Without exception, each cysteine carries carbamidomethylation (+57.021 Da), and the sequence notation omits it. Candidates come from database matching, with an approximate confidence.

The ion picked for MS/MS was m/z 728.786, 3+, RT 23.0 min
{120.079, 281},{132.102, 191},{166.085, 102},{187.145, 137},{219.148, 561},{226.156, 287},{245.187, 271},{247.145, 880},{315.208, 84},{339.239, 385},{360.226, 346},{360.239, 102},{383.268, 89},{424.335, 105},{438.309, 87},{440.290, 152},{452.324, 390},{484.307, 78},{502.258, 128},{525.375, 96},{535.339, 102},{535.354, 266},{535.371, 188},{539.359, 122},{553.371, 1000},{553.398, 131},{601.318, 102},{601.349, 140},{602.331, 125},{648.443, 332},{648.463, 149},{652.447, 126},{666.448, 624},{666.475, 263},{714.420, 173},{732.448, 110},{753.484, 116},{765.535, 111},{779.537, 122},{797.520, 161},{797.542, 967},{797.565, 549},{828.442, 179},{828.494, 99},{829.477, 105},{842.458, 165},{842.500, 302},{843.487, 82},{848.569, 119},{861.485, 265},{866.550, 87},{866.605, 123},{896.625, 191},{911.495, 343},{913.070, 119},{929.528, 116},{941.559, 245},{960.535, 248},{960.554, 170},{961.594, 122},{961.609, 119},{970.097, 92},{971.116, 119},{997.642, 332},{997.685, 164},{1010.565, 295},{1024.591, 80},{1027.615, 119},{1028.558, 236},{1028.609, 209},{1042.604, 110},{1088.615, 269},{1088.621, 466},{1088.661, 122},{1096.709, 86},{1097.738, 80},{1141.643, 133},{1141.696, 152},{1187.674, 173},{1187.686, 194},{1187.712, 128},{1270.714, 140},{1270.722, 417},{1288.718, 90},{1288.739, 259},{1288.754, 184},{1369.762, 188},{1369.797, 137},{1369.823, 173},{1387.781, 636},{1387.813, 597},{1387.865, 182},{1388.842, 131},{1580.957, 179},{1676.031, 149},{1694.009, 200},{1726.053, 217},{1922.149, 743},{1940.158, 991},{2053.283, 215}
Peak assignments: 132.10 [y(1)+ +L], 245.19 [y(2)+ +I], 797.54 [y(7)+], 896.63 [y(8)+ +V], 997.69 [y(9)+ +T], 913.07 [y(16)++], 247.15 [b(2)+ +FV], 360.23 [b(3)+ +L], 732.45 [b(6)+ +PKF], 861.49 [b(7)+ +E], 960.55 [b(8)+ +V], 1088.62 [b(9)+ +Q], 1187.69 [b(10)+ +V], 1288.74 [b(11)+ +T], 1387.81 [b(12)+ +V], 1726.05 [b(15)+ +PKI], 1940.16 [b(17)+ +IT], 2053.28 [b(18)+ +I], 779.54 [y(7)-H2O+], 714.42 [b(6)-H2O+], 843.49 [b(7)-H2O+], 1270.72 [b(11)-H2O+], 1369.80 [b(12)-H2O+], 1922.15 [b(17)-H2O+], 961.59 [b(17)-H2O++], 219.15 [a(2)+], 339.24 [internal-LPK], 438.31 [internal-VLPK], 452.32 [internal-PKII], 553.37 [internal-PKIIT], 120.08 [imm. F]
Proposed peptide: FVLPKFEVQVTVPKIITIL - 99%
PTMs: none | Monoisotopic mass: 2183.3333 Da | Backbone bonds with an ion: 12 of 18 | From protein: Alpha-2-macroglobulin (A2M, P01023) | Residues: 224-242 | Species: Homo sapiens | Observed mass: 2183.336 Da | Order taken from the database: F1-V2, P4-F6, P13-I15, I16-T17

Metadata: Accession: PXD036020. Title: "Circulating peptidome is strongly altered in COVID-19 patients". Sample organism: Homo sapiens. No protease step here; the peptides were measured undigested. Instrument for these spectra: Q Exactive Plus.